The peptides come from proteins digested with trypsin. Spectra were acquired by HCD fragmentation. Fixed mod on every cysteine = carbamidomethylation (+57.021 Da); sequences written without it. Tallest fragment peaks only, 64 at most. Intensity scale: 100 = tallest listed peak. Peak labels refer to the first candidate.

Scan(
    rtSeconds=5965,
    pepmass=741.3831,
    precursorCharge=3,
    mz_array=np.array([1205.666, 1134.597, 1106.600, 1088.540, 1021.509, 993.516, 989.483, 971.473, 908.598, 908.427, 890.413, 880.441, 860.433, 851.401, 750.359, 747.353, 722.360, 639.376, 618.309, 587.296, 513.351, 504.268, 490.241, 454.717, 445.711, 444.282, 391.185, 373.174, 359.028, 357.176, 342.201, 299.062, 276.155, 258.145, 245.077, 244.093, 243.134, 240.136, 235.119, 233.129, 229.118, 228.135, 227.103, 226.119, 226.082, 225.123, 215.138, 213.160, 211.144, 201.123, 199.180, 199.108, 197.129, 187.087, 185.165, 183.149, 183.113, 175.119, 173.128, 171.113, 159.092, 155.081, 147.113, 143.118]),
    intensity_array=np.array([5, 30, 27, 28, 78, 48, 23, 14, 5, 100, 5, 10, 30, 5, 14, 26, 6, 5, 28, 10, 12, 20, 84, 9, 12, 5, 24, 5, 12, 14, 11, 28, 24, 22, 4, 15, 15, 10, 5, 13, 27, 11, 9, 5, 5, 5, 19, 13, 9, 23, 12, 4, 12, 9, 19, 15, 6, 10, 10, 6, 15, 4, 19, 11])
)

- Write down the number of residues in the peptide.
  The peptide is 19 residues long.

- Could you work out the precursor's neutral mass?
  2221.127 Da = 3 × (m/z − 1.00728).

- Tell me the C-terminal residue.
  Lysine, i.e. K.

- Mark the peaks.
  {"y1": 147.113, "y2": 276.155, "y3": 391.185, "y4": 504.268, "y5": 618.309, "y6": 747.353, "y7": 860.433, "y8": 989.483, "y9": 1088.540, "b4": 490.241, "b5": 587.296, "b6": 750.359, "b7": 851.401, "b8": 908.427, "b8^2": 454.717, "b9": 1021.509, "b10": 1134.597, "y2-H2O": 258.145, "y3-H2O": 373.174, "y3-H2O^2": 187.087, "y8-H2O": 971.473, "b8-H2O": 890.413, "b8-H2O^2": 445.711, "a6": 722.360, "a9": 993.516, "a10": 1106.600, "int GL-CO": 143.118, "int GL": 171.113, "int LV-CO": 185.165, "int VE-CO": 201.123, "int LV": 213.160, "int EL-CO": 215.138, "int EL-H2O": 225.123, "int EN-H2O": 226.082, "int NL": 228.135, "int VE": 229.118, "int EL": 243.134, "int EN": 244.093, "int DE": 245.077, "int LVE": 342.201, "int LEN": 357.176}

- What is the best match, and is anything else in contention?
  #1 ARFDPYTGLLVELENLDEK	0.99

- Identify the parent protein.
  Alpha-mannosidase (MAN2B1, A0A3Q2L4I6), residues 612 to 630.

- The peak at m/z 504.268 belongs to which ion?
  Ion y4 is the peak at m/z 504.268: the last 4 residues (LDEK), charge 1+.

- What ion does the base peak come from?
  m/z 908.427 is due to b8, that is, the first 8 residues (ARFDPYTG), charge 1+.

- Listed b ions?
  b4, b5, b6, b7, b8, b9 and b10.